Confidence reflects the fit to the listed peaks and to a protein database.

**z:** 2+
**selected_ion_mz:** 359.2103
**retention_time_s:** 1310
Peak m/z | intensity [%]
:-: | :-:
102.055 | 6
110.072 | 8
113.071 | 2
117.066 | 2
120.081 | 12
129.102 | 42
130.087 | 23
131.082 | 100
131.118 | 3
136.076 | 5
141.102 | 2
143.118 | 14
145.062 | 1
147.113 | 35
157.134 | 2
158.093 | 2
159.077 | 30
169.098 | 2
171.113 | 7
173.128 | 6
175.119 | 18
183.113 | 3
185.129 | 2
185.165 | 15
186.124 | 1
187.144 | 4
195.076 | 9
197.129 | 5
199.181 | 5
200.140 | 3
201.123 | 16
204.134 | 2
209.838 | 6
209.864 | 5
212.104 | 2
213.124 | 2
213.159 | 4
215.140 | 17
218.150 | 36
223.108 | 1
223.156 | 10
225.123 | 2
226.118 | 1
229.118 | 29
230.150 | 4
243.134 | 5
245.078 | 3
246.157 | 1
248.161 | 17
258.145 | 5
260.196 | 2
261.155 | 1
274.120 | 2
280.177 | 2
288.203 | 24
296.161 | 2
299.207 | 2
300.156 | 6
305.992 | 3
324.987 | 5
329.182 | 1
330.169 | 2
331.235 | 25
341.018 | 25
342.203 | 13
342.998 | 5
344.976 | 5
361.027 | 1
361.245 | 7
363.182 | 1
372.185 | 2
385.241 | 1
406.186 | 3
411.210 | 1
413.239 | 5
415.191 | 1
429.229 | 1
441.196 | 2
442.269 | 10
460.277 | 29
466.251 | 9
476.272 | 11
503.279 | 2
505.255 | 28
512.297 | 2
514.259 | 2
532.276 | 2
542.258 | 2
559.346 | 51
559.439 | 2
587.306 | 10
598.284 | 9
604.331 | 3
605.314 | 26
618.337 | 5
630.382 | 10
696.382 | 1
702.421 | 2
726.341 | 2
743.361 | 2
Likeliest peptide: SAVEIAK (0.99)
Modified residues: none
Calculated mass: 716.4069 Da
Precursor mass error: -1.1 ppm
Intensity explained: 58%
Bonds covered: 6 of 6
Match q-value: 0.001
Protein's organism: Clostridioides difficile
Measured neutral mass: 716.406 Da
Order not fixed by the main ion series: none
Peak assignments: 147.113: y1, 218.150: y2, 331.235: y3, 460.277: y4, 559.346: y5, 280.177: y5++, 630.382: y6, 159.077: b2, 258.145: b3, 129.102: y1-H2O, 130.087: y1-NH3, 200.140: y2-H2O, 201.123: y2-NH3, 442.269: y4-H2O, 131.082: a2, 230.150: a3, 143.118: internal AV-CO, 157.134: internal IA-CO, 171.113: internal AV, 185.129: internal IA, 215.140: internal EI-CO, 225.123: internal EI-H2O, 229.118: internal VE, 243.134: internal EI, 300.156: internal AVE, 342.203: internal VEI, 413.239: internal AVEI, 102.055: Imm-E

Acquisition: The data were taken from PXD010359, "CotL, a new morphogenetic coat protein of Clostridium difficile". The sample was taken from Clostridioides difficile 630. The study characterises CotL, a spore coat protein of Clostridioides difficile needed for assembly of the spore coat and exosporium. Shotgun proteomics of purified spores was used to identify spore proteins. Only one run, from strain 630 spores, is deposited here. Recorded for this sample: strain: 630; material: spores; extract: total spore proteins, urea 8 M. Digest: trypsin. Tandem mass spectra were obtained on Q Exactive HF by means of HCD fragmentation.